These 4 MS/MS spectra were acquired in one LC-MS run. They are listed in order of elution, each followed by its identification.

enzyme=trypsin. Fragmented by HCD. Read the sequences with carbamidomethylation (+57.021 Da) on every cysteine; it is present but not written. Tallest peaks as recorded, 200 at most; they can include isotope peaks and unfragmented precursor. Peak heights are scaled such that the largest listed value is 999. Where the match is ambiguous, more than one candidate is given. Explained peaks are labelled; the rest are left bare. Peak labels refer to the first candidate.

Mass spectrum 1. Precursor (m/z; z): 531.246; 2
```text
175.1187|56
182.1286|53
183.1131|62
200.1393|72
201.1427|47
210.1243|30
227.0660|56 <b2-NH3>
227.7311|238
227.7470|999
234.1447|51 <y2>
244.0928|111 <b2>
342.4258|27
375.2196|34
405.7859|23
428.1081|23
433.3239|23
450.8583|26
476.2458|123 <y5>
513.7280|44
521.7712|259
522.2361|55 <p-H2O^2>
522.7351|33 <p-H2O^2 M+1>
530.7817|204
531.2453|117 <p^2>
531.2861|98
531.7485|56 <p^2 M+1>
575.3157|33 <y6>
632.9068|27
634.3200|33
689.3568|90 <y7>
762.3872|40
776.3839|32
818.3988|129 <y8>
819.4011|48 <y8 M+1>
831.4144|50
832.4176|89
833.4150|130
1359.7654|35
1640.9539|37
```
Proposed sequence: DQENVGNASK
Match confidence: 0.99
Mods: none | Intensity explained: 24% | Precursor neutral mass: 1060.477 Da

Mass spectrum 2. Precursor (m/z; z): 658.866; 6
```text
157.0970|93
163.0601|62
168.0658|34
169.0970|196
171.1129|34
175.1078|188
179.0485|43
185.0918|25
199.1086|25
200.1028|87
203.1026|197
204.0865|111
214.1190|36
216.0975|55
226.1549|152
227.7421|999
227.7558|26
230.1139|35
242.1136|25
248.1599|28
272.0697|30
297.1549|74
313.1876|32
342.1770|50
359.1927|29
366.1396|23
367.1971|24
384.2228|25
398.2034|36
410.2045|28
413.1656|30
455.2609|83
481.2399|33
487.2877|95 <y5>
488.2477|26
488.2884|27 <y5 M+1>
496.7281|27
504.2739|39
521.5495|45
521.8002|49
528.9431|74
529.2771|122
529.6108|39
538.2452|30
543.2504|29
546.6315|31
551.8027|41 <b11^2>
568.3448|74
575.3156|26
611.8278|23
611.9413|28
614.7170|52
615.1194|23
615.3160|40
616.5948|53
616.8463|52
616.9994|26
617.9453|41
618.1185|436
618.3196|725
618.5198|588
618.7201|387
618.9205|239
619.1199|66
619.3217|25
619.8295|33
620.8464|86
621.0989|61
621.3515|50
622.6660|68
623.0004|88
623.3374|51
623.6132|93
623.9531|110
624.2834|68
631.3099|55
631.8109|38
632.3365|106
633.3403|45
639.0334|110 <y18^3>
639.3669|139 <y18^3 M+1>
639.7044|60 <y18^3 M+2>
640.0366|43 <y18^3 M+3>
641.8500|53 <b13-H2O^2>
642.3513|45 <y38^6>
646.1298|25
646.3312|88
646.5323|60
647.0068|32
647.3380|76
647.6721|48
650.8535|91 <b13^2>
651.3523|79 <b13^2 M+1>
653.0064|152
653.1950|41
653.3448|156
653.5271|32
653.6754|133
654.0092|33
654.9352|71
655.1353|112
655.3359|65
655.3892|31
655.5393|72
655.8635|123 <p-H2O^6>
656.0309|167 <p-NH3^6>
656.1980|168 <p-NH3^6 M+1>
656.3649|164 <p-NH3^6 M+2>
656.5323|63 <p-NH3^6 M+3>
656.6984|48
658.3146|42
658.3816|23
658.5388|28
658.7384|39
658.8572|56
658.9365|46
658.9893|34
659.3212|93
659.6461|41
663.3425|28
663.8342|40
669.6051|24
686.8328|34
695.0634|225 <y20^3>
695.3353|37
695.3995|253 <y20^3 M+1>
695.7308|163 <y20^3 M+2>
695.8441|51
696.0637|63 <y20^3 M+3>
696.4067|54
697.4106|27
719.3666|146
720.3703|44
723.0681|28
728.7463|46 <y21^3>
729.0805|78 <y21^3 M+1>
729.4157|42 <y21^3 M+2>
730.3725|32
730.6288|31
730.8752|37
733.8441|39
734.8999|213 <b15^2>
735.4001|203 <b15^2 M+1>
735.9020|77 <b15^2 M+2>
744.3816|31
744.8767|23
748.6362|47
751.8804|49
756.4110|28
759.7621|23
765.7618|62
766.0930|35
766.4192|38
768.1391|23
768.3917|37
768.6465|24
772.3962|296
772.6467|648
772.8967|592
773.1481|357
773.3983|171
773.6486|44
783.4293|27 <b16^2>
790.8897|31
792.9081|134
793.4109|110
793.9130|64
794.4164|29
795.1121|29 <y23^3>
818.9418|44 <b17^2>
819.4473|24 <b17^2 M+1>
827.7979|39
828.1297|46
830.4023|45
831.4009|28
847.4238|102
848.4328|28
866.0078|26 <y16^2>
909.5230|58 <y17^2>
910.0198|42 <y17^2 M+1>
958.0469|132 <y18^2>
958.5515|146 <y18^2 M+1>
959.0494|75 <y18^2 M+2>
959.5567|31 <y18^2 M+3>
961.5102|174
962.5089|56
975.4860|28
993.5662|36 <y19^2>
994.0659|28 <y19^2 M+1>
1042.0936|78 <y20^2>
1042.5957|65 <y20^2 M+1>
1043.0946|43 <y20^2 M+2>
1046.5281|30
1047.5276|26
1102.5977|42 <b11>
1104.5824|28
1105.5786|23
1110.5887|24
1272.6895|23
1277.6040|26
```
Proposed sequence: VPSQARPPTPAPTPAPAQTPAPSVSTRPQKPPRPAPTAK
Match confidence: 0.90
Mods: none | Intensity explained: 22% | Precursor neutral mass: 3947.152 Da

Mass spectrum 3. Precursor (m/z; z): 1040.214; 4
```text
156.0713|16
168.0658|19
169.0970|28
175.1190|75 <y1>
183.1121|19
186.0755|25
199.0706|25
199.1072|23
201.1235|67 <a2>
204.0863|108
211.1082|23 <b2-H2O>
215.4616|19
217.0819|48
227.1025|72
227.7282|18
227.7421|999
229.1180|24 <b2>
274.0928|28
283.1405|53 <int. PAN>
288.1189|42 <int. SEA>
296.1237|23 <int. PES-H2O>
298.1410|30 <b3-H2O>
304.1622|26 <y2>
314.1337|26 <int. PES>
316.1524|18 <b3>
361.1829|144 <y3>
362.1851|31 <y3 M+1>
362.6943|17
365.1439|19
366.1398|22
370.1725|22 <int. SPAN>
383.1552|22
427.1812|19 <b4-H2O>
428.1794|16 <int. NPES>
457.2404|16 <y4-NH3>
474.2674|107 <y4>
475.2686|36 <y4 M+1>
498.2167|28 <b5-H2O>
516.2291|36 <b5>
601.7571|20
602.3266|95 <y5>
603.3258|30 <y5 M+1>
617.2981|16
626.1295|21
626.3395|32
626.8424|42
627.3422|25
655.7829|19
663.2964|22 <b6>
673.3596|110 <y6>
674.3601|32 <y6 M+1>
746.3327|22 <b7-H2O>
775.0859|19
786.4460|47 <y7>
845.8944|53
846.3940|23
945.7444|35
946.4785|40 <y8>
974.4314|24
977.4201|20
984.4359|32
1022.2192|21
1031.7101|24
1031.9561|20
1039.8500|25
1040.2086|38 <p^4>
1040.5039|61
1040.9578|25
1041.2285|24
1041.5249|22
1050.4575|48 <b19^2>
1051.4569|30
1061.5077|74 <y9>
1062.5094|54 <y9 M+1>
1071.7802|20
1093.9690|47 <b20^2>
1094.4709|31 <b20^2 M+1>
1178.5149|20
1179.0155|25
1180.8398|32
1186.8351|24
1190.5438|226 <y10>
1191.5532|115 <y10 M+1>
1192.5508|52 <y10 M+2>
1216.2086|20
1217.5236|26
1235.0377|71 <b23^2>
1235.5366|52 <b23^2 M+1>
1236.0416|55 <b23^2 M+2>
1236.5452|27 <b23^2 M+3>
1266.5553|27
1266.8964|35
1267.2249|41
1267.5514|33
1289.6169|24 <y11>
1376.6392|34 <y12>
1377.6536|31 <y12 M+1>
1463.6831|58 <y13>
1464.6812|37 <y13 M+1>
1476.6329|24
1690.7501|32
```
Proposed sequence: EVSEAFTSTGFDCHTSPVFSPANPESSVEDCLAQLGER
Match confidence: 0.99
Mods: only the fixed ones | Intensity explained: 48% | Precursor neutral mass: 4156.827 Da

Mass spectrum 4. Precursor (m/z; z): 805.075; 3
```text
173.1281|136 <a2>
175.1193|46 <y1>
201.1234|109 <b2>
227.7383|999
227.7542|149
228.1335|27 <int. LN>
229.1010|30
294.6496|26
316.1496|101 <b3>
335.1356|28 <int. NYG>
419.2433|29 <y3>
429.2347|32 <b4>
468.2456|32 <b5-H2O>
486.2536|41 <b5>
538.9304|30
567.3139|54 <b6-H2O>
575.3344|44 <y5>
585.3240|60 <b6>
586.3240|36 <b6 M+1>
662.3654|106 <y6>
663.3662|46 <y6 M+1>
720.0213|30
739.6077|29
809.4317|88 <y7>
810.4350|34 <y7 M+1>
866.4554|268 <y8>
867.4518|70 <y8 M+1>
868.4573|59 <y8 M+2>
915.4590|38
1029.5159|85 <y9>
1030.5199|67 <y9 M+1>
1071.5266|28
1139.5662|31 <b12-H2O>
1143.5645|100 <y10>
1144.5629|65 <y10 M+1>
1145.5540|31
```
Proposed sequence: TVDIGVVSAEDALNYGFSGVMLR
Match confidence: 0.99
Mods: none | Intensity explained: 56% | Precursor neutral mass: 2412.203 Da